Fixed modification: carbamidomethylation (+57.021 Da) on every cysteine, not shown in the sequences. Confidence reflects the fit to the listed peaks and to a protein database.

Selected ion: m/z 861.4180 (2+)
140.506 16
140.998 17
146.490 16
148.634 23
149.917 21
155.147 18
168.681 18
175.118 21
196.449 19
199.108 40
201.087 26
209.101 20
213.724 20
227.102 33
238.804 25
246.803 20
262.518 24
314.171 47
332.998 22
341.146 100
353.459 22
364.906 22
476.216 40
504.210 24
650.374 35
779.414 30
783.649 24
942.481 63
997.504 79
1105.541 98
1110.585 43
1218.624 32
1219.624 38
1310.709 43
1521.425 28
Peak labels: {"y1": 175.118, "y6": 650.374, "y7": 779.414, "y8": 942.481, "y9": 1105.541, "y10": 1218.624, "b2": 227.102, "b3": 341.146, "b4": 504.210, "a2": 199.108, "a4": 476.216, "y10 isotope": 1219.624}
Best candidate: (+26)-EANYLYYEHGPLAR (0.85)
Modifications: an acetaldehyde adduct on the N-terminus
Theoretical neutral mass: 1720.8209 Da
Precursor error: +0.3 ppm
Cleavages seen: 8 of 13
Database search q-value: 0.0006
Source protein: YD repeat protein (Fjoh_0606, A5FMC0)
Residues: 2466-2479
Protein's organism: Flavobacterium johnsoniae

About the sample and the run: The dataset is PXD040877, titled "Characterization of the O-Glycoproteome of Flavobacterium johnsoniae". The sample is from Flavobacterium johnsoniae UW101. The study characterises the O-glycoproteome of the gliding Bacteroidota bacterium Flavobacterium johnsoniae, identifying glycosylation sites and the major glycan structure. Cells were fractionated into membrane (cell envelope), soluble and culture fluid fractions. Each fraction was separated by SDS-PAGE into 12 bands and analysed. Conditions of this sample: strain: UW101; extract: SDS-PAGE gel bands, trypsin digest. Cleaved with trypsin. What were the spectra measured on? Orbitrap Fusion Lumos.